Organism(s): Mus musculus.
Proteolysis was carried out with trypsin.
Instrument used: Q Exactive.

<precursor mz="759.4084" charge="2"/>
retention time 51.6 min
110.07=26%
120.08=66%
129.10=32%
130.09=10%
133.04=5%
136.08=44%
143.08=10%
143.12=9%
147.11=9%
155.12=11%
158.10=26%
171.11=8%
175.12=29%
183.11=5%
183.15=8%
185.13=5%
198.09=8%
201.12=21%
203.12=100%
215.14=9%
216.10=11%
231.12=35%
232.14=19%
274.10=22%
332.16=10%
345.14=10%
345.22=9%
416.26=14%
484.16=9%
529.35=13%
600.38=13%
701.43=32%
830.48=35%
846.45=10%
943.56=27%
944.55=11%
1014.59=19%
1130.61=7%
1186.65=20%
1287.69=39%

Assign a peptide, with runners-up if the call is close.
#1 MVTGDALETALAIGR (confidence 0.99)

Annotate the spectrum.
175.12 y1+
232.14 y2+
345.22 y3+
416.26 y4+
529.35 y5+
600.38 y6+
701.43 y7+
830.48 y8+
943.56 y9+
1014.59 y10+
1186.65 y12+
1287.69 y13+
231.12 b2+
332.16 b3+
203.12 a2+
143.12 int(IG-CO)
171.11 int(IG)
183.11 int(VT-H2O)
185.13 int(AL)
201.12 int(VT)
274.10 int(TGD)
345.14 int(TGDA)

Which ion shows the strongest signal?
The signal at m/z 203.12 is annotated a2+: the first 2 residues (MV), charge 1+, minus CO.